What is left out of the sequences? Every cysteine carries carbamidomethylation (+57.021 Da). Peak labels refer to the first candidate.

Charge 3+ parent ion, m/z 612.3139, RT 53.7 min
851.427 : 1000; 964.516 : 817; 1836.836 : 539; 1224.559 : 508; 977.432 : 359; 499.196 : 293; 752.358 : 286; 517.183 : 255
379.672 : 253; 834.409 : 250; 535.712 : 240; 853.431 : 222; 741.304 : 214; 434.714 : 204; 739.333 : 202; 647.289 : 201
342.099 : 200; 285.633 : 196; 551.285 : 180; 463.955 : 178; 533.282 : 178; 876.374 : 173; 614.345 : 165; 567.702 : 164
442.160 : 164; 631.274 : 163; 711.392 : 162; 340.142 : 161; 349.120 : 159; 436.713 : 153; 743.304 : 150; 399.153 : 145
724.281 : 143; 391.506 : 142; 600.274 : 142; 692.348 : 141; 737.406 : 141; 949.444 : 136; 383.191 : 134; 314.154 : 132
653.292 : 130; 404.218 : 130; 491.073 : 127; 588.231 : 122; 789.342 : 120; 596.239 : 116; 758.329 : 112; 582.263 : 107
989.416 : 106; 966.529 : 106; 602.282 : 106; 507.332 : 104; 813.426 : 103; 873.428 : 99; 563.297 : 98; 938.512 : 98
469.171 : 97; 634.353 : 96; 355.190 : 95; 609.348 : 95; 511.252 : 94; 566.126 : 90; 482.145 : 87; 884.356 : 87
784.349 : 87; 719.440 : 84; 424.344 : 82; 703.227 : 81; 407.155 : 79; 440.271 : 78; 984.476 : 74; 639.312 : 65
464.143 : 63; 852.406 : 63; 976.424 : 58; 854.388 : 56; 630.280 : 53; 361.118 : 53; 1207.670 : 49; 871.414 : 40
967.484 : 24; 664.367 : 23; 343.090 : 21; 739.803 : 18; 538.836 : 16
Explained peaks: y4 = 404.218 | y5 +F = 551.285 | y7 +NS = 752.358 | y8 +V = 851.427 | y9 +I = 964.516 | b5 = 517.183 | b6 +I = 630.280 | b7 +Q = 758.329 | b8 +I = 871.414 | y5-H2O = 533.282 | y8-NH3 = 834.409 | b3-NH3 = 342.099 | b4-H2O = 442.160 | b7-NH3 = 741.304 | b8-NH3 = 854.388 | b9-NH3 = 967.484 | a6 = 602.282
Best hit: DNETGIQIIVNSFDAAK
Chance of being right: 0.99
PTMs: none | Bonds covered: 8 of 16 | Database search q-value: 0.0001 | Protein match: Hypothetical lipoprotein (Fjoh_1435, A5FK08) | Protein positions: 143-159 | Stretches of unproven order: D1-G5, N11-S12, D14-K17

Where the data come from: Sample organism: Flavobacterium johnsoniae. Proteolysis was carried out with trypsin. Recorded on timsTOF Pro.